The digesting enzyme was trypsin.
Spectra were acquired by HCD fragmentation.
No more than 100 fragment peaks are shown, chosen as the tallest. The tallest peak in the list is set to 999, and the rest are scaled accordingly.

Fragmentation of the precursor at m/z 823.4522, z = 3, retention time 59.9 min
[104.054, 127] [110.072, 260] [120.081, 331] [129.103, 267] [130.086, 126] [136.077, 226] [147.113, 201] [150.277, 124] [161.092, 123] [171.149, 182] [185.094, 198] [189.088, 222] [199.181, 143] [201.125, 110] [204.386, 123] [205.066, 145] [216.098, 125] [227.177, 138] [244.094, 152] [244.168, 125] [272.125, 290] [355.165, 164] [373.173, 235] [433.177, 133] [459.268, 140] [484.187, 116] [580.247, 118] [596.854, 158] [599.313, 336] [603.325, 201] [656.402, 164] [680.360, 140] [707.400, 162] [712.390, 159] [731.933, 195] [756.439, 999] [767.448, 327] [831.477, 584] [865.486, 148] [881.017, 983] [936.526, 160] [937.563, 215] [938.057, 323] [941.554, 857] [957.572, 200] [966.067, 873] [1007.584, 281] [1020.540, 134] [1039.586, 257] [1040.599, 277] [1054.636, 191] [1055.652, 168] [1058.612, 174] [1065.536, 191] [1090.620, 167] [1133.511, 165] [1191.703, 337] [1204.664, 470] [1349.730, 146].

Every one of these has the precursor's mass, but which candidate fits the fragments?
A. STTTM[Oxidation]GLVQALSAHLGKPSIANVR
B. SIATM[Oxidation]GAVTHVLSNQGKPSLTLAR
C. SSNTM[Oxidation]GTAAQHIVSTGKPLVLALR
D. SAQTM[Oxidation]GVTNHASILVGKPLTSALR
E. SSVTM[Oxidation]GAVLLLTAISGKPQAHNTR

A
How many b and y ions match? 13 for A, 2 for B, 2 for C, 0 for D and 0 for E.

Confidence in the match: confident
Fragment assignments: 459.268 -> y4, 756.439 -> y7, 941.554 -> y9, 1054.636 -> y10, 1191.703 -> y11, 731.933 -> y14(2+), 767.448 -> y15(2+), 831.477 -> y16(2+), 881.017 -> y17(2+), 937.563 -> y18(2+), 966.067 -> y19(2+), 1039.586 -> y20(2+), 189.088 -> b2, 1007.584 -> y20-64(2+), 272.125 -> b3-18, 373.173 -> b4-18, 161.092 -> a2, 185.094 -> internal PS, 201.125 -> internal LS, 205.066 -> internal M[Oxidation]G, 104.054 -> immonium M, 110.072 -> immonium H, 938.057 -> y18(2+) isotope